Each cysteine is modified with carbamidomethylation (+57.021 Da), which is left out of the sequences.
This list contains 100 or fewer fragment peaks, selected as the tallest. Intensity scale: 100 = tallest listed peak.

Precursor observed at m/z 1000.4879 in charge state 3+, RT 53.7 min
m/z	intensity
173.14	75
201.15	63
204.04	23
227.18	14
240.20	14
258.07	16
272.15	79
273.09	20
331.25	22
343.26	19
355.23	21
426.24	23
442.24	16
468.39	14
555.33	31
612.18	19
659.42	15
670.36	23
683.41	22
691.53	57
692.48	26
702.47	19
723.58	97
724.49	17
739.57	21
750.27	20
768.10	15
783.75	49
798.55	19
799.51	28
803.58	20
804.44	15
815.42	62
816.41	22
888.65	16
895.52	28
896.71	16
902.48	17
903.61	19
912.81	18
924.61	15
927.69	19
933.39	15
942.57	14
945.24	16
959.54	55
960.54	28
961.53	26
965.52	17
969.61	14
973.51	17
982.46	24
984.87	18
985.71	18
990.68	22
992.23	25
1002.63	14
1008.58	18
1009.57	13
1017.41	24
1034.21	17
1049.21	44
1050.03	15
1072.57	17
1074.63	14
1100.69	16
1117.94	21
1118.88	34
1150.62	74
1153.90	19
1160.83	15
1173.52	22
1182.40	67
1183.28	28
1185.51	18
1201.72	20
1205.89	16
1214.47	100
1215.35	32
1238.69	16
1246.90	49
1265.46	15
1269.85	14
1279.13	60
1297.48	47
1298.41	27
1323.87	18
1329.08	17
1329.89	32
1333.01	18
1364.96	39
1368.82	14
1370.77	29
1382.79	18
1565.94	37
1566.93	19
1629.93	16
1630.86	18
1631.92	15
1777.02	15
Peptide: SLAATEGASDEKPIPSPM[Oxidation]ELGVTM[Oxidation]SHGVR - secure, 99%
Molecular formula: C125H207N35O46S2 | Monoisotopic mass: 2998.4376 Da | Error: +1.4 ppm | Explained intensity: 37% | Bond coverage: 17 of 28 | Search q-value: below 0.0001 | Protein match: Rhoptry metalloprotease toxolysin TLN1 (TLN1, S8G9G0) | Position in protein: 709-737 | Organism: Toxoplasma gondii | Observed mass: 2998.442 Da
Ion assignments: 173.14: a2, 201.15: b2, 272.15: b3, 331.25: y3, 343.26: b4, 426.24: b5-H2O, 468.39: y4, 555.33: y5, 683.41: b8-H2O, 702.47: y6, 723.58: y13^2, 815.42: y15^2, 902.48: y8, 942.57: b28^3 or y9-NH3, 959.54: y9, 960.54: y9 M+1, 984.87: y18^2, 1049.21: y19^2, 1072.57: y10, 1185.51: y22^2, 1201.72: y11, 1214.47: y23^2, 1329.08: y25^2, 1364.96: y26^2, 1370.77: b14, 1629.93: y15, 1630.86: y15 M+1

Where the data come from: The material is from Toxoplasma gondii. enzyme=trypsin. The instrument used was Orbitrap Eclipse. Expect fragment mass errors of up to 0.5 m/z.